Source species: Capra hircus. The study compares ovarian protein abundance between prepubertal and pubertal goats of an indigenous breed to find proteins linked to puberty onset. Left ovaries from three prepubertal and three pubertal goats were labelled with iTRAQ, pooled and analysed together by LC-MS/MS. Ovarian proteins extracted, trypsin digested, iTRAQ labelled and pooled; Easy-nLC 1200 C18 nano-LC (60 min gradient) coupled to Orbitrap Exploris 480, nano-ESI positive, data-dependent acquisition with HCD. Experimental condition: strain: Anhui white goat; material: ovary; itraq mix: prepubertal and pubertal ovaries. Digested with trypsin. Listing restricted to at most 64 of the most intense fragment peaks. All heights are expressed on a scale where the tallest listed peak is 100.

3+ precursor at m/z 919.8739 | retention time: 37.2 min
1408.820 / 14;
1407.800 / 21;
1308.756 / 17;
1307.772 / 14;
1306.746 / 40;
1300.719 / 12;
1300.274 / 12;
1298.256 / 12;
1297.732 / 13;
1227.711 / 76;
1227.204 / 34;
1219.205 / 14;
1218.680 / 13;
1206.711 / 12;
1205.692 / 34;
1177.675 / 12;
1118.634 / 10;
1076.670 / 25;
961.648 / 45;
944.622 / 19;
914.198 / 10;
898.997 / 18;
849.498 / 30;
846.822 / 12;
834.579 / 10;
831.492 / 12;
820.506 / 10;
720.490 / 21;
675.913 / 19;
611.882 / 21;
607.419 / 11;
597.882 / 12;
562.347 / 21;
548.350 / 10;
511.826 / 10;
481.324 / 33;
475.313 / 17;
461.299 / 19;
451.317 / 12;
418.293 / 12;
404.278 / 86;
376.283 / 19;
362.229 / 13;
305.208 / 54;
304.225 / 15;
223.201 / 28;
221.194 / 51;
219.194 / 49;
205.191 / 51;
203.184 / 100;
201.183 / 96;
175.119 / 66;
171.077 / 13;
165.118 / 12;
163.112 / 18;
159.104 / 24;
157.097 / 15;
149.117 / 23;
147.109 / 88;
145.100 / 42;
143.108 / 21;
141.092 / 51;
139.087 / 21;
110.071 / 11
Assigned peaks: 175.119 [y1 +R], 607.419 [y2 +K[iTRAQ8plex]], 720.490 [y3 +L], 961.648 [y5 +QI], 481.324 [y5²⁺], 1076.670 [y6 +D], 1205.692 [y7 +E], 1306.746 [y8 +T], 1407.800 [y9 +T], 1177.675 [y15²⁺], 404.278 [b1 +[iTRAQ8plex]-V], 461.299 [b2 +G], 511.826 [b4²⁺ +K[iTRAQ8plex]E], 562.347 [b5²⁺ +T], 611.882 [b6²⁺ +V], 675.913 [b7²⁺ +Q], 898.997 [b11²⁺], 944.622 [y5-NH3], 376.283 [a1], 914.198 [prec-NH3³⁺]
Top candidate: [iTRAQ8plex]-VGK[iTRAQ8plex]ETVQTTEDQILK[iTRAQ8plex]R
Reliability: 99%
Other contenders: n/a
Molecular formula: C99[13C]21H209N32[15N]3O37 | Monoisotopic mass: 2756.6164 Da | Explained intensity: 32% | Bonds covered: 13 of 15 | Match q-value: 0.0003 | Neutral mass: 2756.600 Da | Residues whose order the peaks leave open: K3-E4, Q12-I13